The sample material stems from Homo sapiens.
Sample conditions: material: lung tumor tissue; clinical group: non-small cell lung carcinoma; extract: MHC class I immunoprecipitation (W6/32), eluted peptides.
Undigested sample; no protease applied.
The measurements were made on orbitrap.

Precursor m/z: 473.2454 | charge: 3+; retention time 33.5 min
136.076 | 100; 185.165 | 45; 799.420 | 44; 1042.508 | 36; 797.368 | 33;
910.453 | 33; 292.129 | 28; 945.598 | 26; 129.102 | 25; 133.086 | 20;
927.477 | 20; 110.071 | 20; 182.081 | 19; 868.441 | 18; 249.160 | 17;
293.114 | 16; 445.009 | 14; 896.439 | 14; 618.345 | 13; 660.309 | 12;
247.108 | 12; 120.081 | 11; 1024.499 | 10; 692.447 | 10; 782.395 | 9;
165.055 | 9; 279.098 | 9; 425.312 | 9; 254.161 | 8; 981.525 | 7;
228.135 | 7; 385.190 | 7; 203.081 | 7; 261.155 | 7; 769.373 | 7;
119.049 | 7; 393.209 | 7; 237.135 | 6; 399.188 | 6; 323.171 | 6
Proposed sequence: VLYDQPRHVQY 90%
Mods: none
Mass error: -0.4 ppm
Intensity explained: 59%
Cleavages seen: 4 of 10
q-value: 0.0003
From protein: Mediator of RNA polymerase II transcription subunit 12 (MED12, Q93074)
Precursor neutral mass: 1416.714 Da
Fragment assignments: {"H immonium": 110.071, "Y immonium": 136.076, "y1": 182.081, "a2": 185.165, "internal VQ": 228.135, "internal HV": 237.135, "internal PR": 254.161, "internal YD": 279.098, "y2-H2O": 292.129, "y2-NH3": 293.114, "internal PRHVQ": 618.345, "y6-NH3": 782.395, "y6": 799.420, "y7-NH3": 910.453, "y7": 927.477, "y8-H2O": 1024.499, "y8": 1042.508}